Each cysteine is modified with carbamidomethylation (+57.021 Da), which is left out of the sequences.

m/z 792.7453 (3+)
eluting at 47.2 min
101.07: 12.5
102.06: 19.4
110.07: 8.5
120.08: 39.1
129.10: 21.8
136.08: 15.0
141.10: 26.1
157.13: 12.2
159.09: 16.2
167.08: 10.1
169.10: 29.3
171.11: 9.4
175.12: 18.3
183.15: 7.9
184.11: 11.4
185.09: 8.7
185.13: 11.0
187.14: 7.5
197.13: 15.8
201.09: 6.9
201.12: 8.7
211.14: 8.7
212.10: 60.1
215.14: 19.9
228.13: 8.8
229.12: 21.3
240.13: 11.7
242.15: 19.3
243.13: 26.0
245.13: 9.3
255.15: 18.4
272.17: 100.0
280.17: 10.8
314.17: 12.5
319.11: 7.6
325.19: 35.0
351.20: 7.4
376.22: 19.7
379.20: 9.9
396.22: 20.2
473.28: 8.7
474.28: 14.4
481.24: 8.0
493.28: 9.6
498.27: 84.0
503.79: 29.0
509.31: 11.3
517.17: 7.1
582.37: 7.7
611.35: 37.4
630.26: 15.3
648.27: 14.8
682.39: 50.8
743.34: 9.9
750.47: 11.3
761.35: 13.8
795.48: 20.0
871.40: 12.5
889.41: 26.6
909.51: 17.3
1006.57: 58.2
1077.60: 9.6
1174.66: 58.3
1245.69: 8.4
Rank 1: LTDCGTLQIEAPAPNLALPEPR
Conf.: near certain, 99%
Modified residues: only the fixed ones | Precursor mass error: -0.6 ppm | Share of listed intensity explained: 79% | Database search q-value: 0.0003 | Protein: SHSP domain-containing protein (BOX15_Mlig011207g2, A0A267EKQ7) | Taxon: Macrostomum lignano | Observed mass: 2375.214 Da | Order not shown by the fragments: L1-T2, D3-T6, I9-E10, P19-E20
Assigned peaks: [(175.12, "y(1)+"), (272.17, "y(2)+"), (498.27, "y(4)+"), (611.35, "y(5)+"), (682.39, "y(6)+"), (795.48, "y(7)+"), (909.51, "y(8)+"), (1006.57, "y(9)+"), (503.79, "y(9)++"), (1077.60, "y(10)+"), (1174.66, "y(11)+"), (1245.69, "y(12)+"), (215.14, "b(2)+"), (648.27, "b(6)+"), (761.35, "b(7)+"), (889.41, "b(8)+"), (255.15, "y(2)-NH3+"), (481.24, "y(4)-NH3+"), (197.13, "b(2)-H2O+"), (630.26, "b(6)-H2O+"), (743.34, "b(7)-H2O+"), (871.40, "b(8)-H2O+"), (187.14, "a(2)+"), (141.10, "internal-AP-CO"), (157.13, "internal-LA-CO"), (169.10, "internal-AP"), (183.15, "internal-LP-CO"), (184.11, "internal-PN-CO"), (185.13, "internal-LA"), (201.09, "internal-EA"), (211.14, "internal-LP"), (212.10, "internal-PN"), (228.13, "internal-NL"), (240.13, "internal-APA"), (242.15, "internal-LQ"), (243.13, "internal-IE"), (314.17, "internal-IEA"), (319.11, "internal-CGT"), (325.19, "internal-PNL"), (396.22, "internal-APNL"), (493.28, "internal-PAPNL"), (509.31, "internal-PNLAL"), (101.07, "Imm-Q"), (102.06, "Imm-E")]

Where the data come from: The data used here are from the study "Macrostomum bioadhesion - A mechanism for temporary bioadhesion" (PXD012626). Organism: Macrostomum lignano. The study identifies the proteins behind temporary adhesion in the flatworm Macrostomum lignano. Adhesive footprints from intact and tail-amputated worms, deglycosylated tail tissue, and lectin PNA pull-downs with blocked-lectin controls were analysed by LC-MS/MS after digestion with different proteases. Experimental condition: strain: DV1. Peptides were produced with trypsin as the protease. For these measurements the instrument was Q Exactive and fragmentation was done by HCD.